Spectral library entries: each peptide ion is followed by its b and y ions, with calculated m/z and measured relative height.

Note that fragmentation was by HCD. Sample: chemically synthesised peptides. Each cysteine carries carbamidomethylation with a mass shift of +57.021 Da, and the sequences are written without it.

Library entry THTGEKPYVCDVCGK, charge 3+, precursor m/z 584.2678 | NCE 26
'147.113','10' = y1
'204.134','4' = y2
'239.114','34' = b2
'340.162','5' = b3
'364.165','4' = y3
'463.233','8' = y4
'507.256','6' = b9^2
'549.241','6' = y9^2
'578.260','100' = y5
'644.785','4' = b11^2
'706.321','19' = y12^2
'738.291','12' = y6
'756.845','68' = y13^2
'837.359','4' = y7
'1097.475','10' = y9

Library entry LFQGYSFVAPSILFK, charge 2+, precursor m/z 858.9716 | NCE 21
'147.113','9' = y1
'261.160','22' = b2
'294.181','21' = y2
'389.218','38' = b3
'407.265','25' = y3
'446.240','20' = b4
'520.349','2' = y4
'607.381','2' = y5
'609.303','42' = b5
'696.335','17' = b6
'704.434','93' = y6
'728.895','75' = y13^2
'775.471','100' = y7
'802.430','11' = y14^2
'843.404','15' = b7
'874.540','61' = y8
'942.472','28' = b8
'1013.509','27' = b9
'1021.608','45' = y9
'1108.640','87' = y10
'1271.703','16' = y11
'1310.678','5' = b12
'1328.725','45' = y12
'1423.762','5' = b13
'1456.783','7' = y13
'1570.830','2' = b14

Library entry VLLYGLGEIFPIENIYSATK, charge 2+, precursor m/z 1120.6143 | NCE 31
'147.113','8' = y1
'213.160','73' = b2
'248.160','6' = y2
'319.198','9' = y3
'326.244','44' = b3
'406.230','19' = y4
'489.307','3' = b4
'546.329','21' = b5
'569.293','31' = y5
'659.413','8' = b6
'682.377','14' = y6
'716.434','5' = b7
'796.420','17' = y7
'845.477','20' = b8
'925.463','18' = y8
'958.561','7' = b9
'1014.538','4' = y18^2
'1038.547','3' = y9
'1135.599','100' = y10
'1282.668','67' = y11
'1395.752','24' = y12
'1524.794','7' = y13
'1581.816','33' = y14
'1751.921','11' = y16
'1914.985','4' = y17

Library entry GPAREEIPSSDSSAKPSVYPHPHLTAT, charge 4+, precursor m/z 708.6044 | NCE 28
'120.066','32' = y1
'155.081','4' = b2
'191.103','16' = y2
'226.119','4' = b3
'256.135','4' = b5^2
'292.150','4' = y3
'320.656','5' = b6^2
'377.198','9' = b7^2
'382.220','3' = b4
'405.234','2' = y4
'425.725','9' = b8^2
'437.233','7' = y8^2
'469.241','5' = b9^2
'512.757','2' = b10^2
'542.293','2' = y5
'570.270','4' = b11^2
'599.299','2' = b18^3
'603.304','2' = y17^3
'613.786','3' = b12^2
'639.346','18' = y6
'640.305','50' = b6
'660.341','6' = y12^2
'661.325','9' = y19^3
'692.821','5' = b14^2
'693.676','12' = y20^3
'724.388','3' = y13^2
'731.691','4' = b21^3
'753.389','100' = b7
'756.868','3' = b15^2
'776.405','3' = y7
'803.423','4' = y15^2
'805.394','3' = b16^2
'809.728','15' = b23^3
'846.939','7' = y16^2
'847.422','16' = b24^3
'848.910','4' = b17^2
'850.442','3' = b8
'873.458','18' = y8
'881.105','11' = b25^3
'893.112','3' = y25^3
'898.445','18' = b18^2
'904.452','4' = y17^2
'904.784','14' = b26^3
'937.474','3' = b9
'947.968','9' = y18^2
'979.976','11' = b19^2
'991.484','9' = y19^2
'1036.521','2' = y9
'1040.011','14' = y20^2
'1097.032','11' = b21^2
'1139.533','9' = b11
'1226.565','2' = b12
'1319.674','9' = y12
'1384.634','8' = b14

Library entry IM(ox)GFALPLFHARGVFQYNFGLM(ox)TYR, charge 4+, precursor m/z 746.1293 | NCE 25
'175.119','1' = y1
'261.127','10' = b2
'318.148','1' = b3
'350.178','2' = y5^2
'378.689','1' = y6^2
'439.230','2' = y3
'452.223','3' = y7^2
'465.217','1' = b4
'509.245','1' = y8^2
'536.254','1' = b5
'572.305','1' = b10^2
'586.265','4' = y4
'590.776','1' = y9^2
'601.324','6' = b16^3
'649.338','3' = b6
'655.678','4' = b17^3
'659.325','1' = y16^3
'693.693','8' = b18^3
'699.349','2' = y5
'708.348','1' = y17^3
'746.391','100' = b7
'756.371','14' = y6
'761.723','3' = b20^3
'763.919','1' = b14^2
'778.393','3' = y19^3
'837.453','1' = b15^2
'839.767','1' = y21^3
'859.475','1' = b8
'888.790','1' = y22^3
'901.482','4' = b16^2
'903.439','7' = y7
'907.797','11' = y23^3
'919.954','2' = y15^2
'956.809','3' = y24^3
'983.014','2' = b17^2
'988.483','2' = y16^2
'1006.543','2' = b9
'1017.482','5' = y8
'1040.035','3' = b18^2
'1062.018','2' = y17^2
'1167.086','5' = y19^2
'1180.546','2' = y9

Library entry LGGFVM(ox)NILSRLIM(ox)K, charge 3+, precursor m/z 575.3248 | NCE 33
'147.113','18' = y1
'171.113','49' = b2
'228.134','30' = b3
'294.148','46' = y2
'375.203','5' = b4
'382.228','2' = y6^2
'407.232','8' = y3
'438.770','5' = y7^2
'495.312','2' = y8^2
'552.334','19' = y9^2
'602.829','5' = b11^2
'621.307','2' = b6
'625.852','55' = y10^2
'675.386','53' = y11^2
'735.349','9' = b7
'748.920','11' = y12^2
'763.449','24' = y6
'777.431','33' = y13^2
'805.941','100' = y14^2
'848.433','2' = b8
'876.534','47' = y7
'989.618','13' = y8
'1103.661','23' = y9
'1204.651','6' = b11
'1250.696','8' = y10
'1317.735','13' = b12

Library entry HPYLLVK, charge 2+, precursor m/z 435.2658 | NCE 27
'147.113','65' = y1
'235.119','23' = b2
'246.181','12' = y2
'366.736','37' = y6^2
'511.266','13' = b4
'624.350','26' = b5
'635.413','16' = y5
'723.419','24' = b6
'732.465','100' = y6

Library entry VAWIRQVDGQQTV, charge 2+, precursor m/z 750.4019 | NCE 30
'118.086','16' = y1
'171.113','32' = b2
'219.134','71' = y2
'347.193','22' = y3
'357.192','44' = b3
'470.276','8' = b4
'475.251','2' = y4
'484.769','6' = b8^2
'513.280','6' = b9^2
'532.273','2' = y5
'577.309','23' = b10^2
'626.377','29' = b5
'641.339','30' = b11^2
'647.299','4' = y6
'665.349','2' = y11^2
'691.862','25' = b12^2
'746.368','2' = y7
'754.436','23' = b6
'853.504','72' = b7
'874.427','1' = y8
'968.531','86' = b8
'1025.553','28' = b9
'1030.528','22' = y9
'1143.612','14' = y10
'1153.611','100' = b10
'1281.670','40' = b11
'1329.691','8' = y11
'1382.718','2' = b12
'1400.728','2' = y12

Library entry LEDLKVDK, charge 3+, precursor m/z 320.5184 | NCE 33
'147.113','76' = y1
'243.134','12' = b2
'245.155','4' = y4^2
'262.140','100' = y2
'301.697','17' = y5^2
'358.161','13' = b3
'359.211','6' = y6^2
'361.208','80' = y3
'489.303','54' = y4
'602.387','14' = y5
'717.414','7' = y6

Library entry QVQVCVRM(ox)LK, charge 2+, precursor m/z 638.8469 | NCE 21
'147.113','54' = y1
'228.134','51' = b2
'356.193','53' = b3
'455.261','25' = b4
'525.283','66' = y8^2
'563.333','35' = y4
'565.794','64' = b9^2
'822.432','38' = y6
'921.501','60' = y7
'1049.559','100' = y8

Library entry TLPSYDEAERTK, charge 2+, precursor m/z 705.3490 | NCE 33
'147.113','8' = y1
'215.139','14' = b2
'404.262','6' = y3
'506.241','14' = y8^2
'533.304','9' = y4
'549.757','14' = y9^2
'598.283','100' = y10^2
'604.341','15' = y5
'654.825','4' = y11^2
'733.384','24' = y6
'848.411','42' = y7
'1011.474','36' = y8
'1098.506','53' = y9
'1195.559','85' = y10

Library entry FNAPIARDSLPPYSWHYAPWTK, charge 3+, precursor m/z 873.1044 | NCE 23
'147.113','11' = y1
'262.119','15' = b2
'451.730','11' = y7^2
'531.293','16' = y4
'543.291','8' = b10^2
'543.293','8' = b5
'591.817','8' = b11^2
'602.330','11' = y5
'765.391','20' = b14^2
'765.393','20' = y6
'766.870','100' = y12^2
'823.412','8' = y13^2
'902.452','16' = y7
'926.960','19' = b16^2
'1008.492','8' = b17^2
'1044.010','28' = b18^2
'1085.574','65' = b10
'1088.531','8' = y8
'1143.079','21' = y19^2
'1175.563','9' = y9
'1178.597','18' = y20^2
'1185.576','16' = b20^2
'1236.100','13' = b21^2

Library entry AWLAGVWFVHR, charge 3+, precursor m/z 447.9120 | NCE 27
'175.119','21' = y1
'258.124','87' = b2
'279.661','3' = y4^2
'312.178','20' = y2
'371.208','8' = b3
'372.701','35' = y5^2
'411.246','30' = y3
'422.235','11' = y6^2
'450.746','39' = y7^2
'486.264','57' = y8^2
'542.806','53' = y9^2
'558.315','65' = y4
'598.335','2' = b6
'635.846','2' = y10^2
'744.394','100' = y5
'843.462','7' = y6
'900.484','39' = y7
'971.521','18' = y8